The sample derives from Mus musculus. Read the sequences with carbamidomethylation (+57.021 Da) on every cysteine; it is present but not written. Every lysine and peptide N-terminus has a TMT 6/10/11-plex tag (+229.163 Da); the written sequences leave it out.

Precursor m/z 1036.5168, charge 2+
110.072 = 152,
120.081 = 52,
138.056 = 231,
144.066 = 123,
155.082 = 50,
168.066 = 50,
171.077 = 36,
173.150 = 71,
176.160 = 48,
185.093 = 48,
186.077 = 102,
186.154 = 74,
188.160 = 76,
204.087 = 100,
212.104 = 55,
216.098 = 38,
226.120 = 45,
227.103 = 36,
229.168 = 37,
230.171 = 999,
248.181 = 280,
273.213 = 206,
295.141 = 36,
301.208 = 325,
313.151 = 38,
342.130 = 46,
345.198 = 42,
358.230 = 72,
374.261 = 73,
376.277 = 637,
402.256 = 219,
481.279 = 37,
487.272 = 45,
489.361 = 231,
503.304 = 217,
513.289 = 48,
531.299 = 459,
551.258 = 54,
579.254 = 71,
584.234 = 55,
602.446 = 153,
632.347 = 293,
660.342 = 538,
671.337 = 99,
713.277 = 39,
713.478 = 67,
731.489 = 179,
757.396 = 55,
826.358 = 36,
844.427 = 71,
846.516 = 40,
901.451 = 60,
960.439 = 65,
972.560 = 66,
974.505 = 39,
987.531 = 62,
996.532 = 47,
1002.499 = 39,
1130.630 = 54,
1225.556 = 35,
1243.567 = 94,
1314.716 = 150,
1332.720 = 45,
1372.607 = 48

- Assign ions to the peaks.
  376.277 y(1) +K, 489.361 y(2) +I, 602.446 y(3) +L, 731.489 y(4) +E, 846.516 y(5) +D, 301.208 b(1) +A, 402.256 b(2) +T, 531.299 b(3) +E, 660.342 b(4) +E, 757.396 b(5) +P, 844.427 b(6) +S, 901.451 b(7) +G, 1002.499 b(8) +T, 713.478 y(4)-H2O, 972.560 y(7)-H3PO4, 1130.630 y(9)-H3PO4, 1314.716 y(11)-H3PO4, 513.289 b(3)-H2O, 1243.567 b(11)-H3PO4, 1372.607 b(12)-H3PO4, 273.213 a(1), 374.261 a(2), 503.304 a(3), 632.347 a(4), 974.505 a(8), 987.531 prec-H3PO4++, 185.093 internal-PS, 216.098 internal-GTG, 227.103 internal-EP, 230.171 intact tag

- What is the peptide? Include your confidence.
  ATEEPSGTGS[Phospho]DELIK
P(correct): 0.95

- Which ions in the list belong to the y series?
  y1, y2, y3, y4 and y5.

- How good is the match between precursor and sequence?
  The deviation from the calculated m/z of 1036.5137 is +3.0 ppm.

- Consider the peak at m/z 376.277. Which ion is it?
  That's y(1) at m/z 376.277, in other words the last residue (K), charge 1+.